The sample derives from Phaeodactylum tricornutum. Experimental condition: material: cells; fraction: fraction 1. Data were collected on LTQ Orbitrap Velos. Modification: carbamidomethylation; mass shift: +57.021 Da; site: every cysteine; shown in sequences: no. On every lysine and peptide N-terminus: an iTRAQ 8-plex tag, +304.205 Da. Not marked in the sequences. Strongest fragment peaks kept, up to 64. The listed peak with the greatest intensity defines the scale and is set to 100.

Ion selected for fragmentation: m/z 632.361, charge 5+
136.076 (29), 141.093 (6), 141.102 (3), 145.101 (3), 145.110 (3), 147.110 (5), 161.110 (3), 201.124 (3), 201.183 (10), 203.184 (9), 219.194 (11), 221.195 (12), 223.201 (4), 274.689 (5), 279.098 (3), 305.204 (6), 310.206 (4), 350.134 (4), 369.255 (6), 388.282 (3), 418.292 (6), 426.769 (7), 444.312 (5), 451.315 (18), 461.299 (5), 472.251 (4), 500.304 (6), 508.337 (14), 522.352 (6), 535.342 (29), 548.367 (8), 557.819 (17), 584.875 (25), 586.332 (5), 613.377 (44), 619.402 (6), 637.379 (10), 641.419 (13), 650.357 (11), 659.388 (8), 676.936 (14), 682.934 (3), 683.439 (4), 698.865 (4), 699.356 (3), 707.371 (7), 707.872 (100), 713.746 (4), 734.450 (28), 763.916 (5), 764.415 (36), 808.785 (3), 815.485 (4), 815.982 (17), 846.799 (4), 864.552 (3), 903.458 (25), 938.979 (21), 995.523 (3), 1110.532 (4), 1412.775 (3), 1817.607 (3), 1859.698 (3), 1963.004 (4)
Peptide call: KDFDGQDLYDALVKEGK
Confidence: high
Other possibilities: none
Chemical formula: C114[13C]28H229N33[15N]4O42
Measured neutral mass: 3156.769 Da
Residues whose order the peaks leave open: none
Interpreted peaks:
ion	m/z
imm Y	136.076
int(YD)	279.098
int(YDA)	350.134
b1(2+)	369.255
b2(2+)	426.769
y1	451.315
b3(2+)	500.304
y2	508.337
y4(2+)	535.342
b4(2+)	557.819
y5(2+)	584.875
b5(2+)	586.332
y3	637.379
y6(2+)	641.419
b6(2+)	650.357
y7(2+)	676.936
b7-H2O(2+)	698.865
b7-NH3(2+)	699.356
b7(2+)	707.872
y8(2+)	734.450
b8(2+)	764.415
y9(2+)	815.982
b10(2+)	903.458
b11(2+)	938.979
b12(2+)	995.523